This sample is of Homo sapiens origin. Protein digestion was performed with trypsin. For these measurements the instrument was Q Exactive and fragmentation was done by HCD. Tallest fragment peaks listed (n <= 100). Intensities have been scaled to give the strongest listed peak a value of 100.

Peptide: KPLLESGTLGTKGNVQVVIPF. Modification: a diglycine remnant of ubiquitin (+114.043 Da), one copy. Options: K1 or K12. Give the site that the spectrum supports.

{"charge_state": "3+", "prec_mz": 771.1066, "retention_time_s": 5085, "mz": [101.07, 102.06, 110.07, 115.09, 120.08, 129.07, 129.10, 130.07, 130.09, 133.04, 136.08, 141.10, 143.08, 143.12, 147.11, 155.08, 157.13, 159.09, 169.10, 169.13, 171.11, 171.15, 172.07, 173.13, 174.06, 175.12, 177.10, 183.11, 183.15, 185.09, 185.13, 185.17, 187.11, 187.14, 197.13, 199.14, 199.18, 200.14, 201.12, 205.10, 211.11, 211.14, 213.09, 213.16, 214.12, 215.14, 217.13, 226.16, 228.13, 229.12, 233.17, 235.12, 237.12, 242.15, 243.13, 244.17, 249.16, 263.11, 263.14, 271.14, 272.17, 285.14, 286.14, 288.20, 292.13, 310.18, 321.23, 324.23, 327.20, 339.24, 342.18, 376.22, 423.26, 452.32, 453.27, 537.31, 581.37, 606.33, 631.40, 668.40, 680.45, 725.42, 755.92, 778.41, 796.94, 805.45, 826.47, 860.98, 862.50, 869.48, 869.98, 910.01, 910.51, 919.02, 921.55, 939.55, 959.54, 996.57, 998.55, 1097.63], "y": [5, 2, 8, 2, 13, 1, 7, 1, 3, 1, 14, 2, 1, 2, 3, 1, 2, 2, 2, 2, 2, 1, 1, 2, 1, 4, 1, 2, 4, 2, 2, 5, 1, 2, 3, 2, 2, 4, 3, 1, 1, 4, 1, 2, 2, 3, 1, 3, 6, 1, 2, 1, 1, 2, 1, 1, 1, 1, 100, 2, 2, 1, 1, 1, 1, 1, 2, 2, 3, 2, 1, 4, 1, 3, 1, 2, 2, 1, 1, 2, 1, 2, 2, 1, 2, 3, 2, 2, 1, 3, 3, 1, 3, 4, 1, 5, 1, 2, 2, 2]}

A fit to b(2) at 226.16, b(4) at 452.32 and b(9) at 939.55 is obtained with K12 and not with K1. The peptide is KPLLESGTLGTK[+114.0429]GNVQVVIPF, with the modification on K12.

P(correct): 99%
Fragment ions: {"101.07": "immonium Q", "102.06": "immonium E", "120.08": "immonium F", "143.12": "LG-CO internal", "171.11": "LG internal", "171.15": "VV-CO internal", "172.07": "GN internal", "183.15": "PL-CO internal", "185.17": "VI-CO internal", "187.14": "TL-CO internal", "197.13": "TL-H2O internal", "199.14": "VV internal", "200.14": "VQ-CO internal", "211.14": "PL internal", "213.16": "VI internal", "214.12": "NV internal", "215.14": "TL internal", "226.16": "b(2)", "228.13": "VQ internal", "243.13": "LE internal", "263.14": "y(2)", "271.14": "GNV internal", "321.23": "b(3)-H2O", "324.23": "PLL internal", "327.20": "VQV internal", "339.24": "b(3)", "342.18": "NVQ internal", "376.22": "y(3)", "452.32": "b(4)", "453.27": "PLLE internal", "581.37": "b(5)", "668.40": "b(6)", "725.42": "b(7)", "755.92": "b(14)^2+", "796.94": "b(15)-NH3^2+", "805.45": "b(15)^2+", "826.47": "b(8)", "860.98": "b(16)-NH3^2+", "869.48": "b(16)^2+", "869.98": "b(16)^2+ 13C", "910.01": "b(17)-H2O^2+", "910.51": "b(17)-NH3^2+", "919.02": "b(17)^2+", "921.55": "b(9)-H2O", "939.55": "b(9)", "959.54": "b(18)-H2O^2+", "996.57": "b(10)", "1097.63": "b(11)"}